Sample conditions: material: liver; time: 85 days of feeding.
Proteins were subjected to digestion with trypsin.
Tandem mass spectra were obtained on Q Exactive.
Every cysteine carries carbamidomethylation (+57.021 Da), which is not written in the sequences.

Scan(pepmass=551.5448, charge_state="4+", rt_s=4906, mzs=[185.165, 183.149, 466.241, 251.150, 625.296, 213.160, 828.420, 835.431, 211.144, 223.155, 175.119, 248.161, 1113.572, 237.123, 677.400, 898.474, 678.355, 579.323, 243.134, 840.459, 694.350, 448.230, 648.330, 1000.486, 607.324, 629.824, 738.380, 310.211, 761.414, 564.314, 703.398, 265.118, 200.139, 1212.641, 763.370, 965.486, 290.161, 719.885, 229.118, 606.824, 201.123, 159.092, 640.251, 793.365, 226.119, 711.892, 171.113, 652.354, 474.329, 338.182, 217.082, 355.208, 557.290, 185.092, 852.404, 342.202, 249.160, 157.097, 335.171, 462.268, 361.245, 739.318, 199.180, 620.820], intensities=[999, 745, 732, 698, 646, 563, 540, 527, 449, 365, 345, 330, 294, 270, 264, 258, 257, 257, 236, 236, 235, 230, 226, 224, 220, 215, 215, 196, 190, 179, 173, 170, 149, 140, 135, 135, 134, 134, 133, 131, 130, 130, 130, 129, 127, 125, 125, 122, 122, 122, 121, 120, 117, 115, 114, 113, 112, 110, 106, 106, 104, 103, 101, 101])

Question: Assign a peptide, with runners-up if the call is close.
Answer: HLSQLDSPIVLCHNDLLTK
Assignment confidence: 99%
Could also be: none

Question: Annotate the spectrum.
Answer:
223.155: a2
248.161: y2
251.150: b2
310.211: int. PIV
338.182: b3
342.202: int. DLL
361.245: y3
448.230: b4-H2O
466.241: b4
474.329: y4
557.290: y9²⁺
579.323: b5
606.824: y10²⁺
694.350: b6
703.398: y6
711.892: y12²⁺
763.370: b7-H2O
840.459: y7
1000.486: y8
1113.572: y9
1212.641: y10

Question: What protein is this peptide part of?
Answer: ethanolamine kinase (LOC127352879, A0A8P4G6S4), residues 209 to 227.

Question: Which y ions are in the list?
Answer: y2, y3, y4, y6, y7, y8, y9, y10 and y12.

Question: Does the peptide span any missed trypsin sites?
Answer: None were missed.